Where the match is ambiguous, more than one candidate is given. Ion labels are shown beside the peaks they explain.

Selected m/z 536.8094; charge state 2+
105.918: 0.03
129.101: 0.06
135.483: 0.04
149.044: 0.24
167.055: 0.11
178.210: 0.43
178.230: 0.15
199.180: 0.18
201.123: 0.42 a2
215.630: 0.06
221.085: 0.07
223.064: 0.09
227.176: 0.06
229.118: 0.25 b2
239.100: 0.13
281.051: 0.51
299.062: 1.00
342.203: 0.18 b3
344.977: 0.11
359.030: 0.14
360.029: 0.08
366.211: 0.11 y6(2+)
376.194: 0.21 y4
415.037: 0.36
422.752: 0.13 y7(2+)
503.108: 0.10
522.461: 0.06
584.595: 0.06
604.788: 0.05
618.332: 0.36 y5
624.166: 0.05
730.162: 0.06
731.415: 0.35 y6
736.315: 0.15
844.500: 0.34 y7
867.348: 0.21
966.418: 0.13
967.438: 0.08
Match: DILLK[+114.0429]SGGR
Estimated confidence: very strong
Modifications: a diglycine remnant of ubiquitin on K5; From protein: Ras-related protein Rab-13 (RAB13, P51153); Residues: 168-176; Taxon: Homo sapiens

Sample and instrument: Derived from Homo sapiens. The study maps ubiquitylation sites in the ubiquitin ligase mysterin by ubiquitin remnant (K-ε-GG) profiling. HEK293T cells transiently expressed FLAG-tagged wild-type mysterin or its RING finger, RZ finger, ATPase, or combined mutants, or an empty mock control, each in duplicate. Protease: trypsin. Spectra were recorded on Orbitrap Fusion Lumos using HCD fragmentation.